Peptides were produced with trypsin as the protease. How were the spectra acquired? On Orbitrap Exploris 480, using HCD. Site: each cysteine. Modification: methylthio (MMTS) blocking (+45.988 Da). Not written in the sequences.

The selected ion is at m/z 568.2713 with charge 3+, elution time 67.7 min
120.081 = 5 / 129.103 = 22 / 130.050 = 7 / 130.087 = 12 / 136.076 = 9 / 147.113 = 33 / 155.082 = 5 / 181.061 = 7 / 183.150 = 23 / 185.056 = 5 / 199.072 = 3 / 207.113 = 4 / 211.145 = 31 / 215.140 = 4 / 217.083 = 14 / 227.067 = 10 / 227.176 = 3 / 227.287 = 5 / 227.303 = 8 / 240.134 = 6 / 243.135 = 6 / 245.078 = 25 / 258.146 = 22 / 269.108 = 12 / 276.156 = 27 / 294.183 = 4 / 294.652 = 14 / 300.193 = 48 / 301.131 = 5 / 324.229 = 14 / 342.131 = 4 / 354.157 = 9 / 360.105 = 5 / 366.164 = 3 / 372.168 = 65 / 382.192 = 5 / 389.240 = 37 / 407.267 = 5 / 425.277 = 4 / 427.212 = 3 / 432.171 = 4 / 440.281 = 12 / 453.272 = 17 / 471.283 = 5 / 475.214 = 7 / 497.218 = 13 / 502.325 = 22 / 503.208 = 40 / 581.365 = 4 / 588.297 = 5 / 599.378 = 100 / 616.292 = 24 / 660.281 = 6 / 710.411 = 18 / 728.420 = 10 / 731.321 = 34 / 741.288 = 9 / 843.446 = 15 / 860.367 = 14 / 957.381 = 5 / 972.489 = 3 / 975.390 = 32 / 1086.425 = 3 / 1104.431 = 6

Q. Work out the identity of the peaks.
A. 599.378 is y5, 372.168 is b3, 300.193 is y5^2+, 503.208 is b4, 389.240 is y3, 731.321 is b6, 147.113 is y1, 975.390 is b8, 211.145 is int PL, 276.156 is y2, 245.078 is int DE, 616.292 is b5, 183.150 is int PL-CO, 258.146 is y2-H2O, 129.103 is y1-H2O, 502.325 is y4, 710.411 is y6-H2O, 453.272 is int EPLL, 843.446 is y7, 860.367 is b7, 217.083 is int DE-CO, 324.229 is int PLL, 497.218 is int HMID, 130.087 is y1-NH3, 269.108 is int HM, 227.067 is int DE-H2O, 728.420 is y6, 136.076 is immonium Y, 354.157 is b3-H2O, 475.214 is a4, 243.135 is int LE, 1104.431 is b9, 588.297 is a5, 382.192 is int HMI, 301.131 is int YH, 957.381 is b8-H2O, 360.105 is int DED, 432.171 is int YHM, 581.365 is y5-H2O, 342.131 is int DEP, 207.113 is a2, 215.140 is int LE-CO, 1086.425 is b9-H2O, 227.176 is int LL, 366.164 is b6^2+, 972.489 is y8

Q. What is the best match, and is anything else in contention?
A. AYHMIDEDEPLLEK (99%)

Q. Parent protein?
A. Nucleosome assembly protein 1;3 (NAP1;3, Q94K07), residues 189 to 202 (other genes whose proteins hold it: 2).

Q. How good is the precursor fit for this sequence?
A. The m/z calculates to 568.2713, so the error is 0.0 ppm.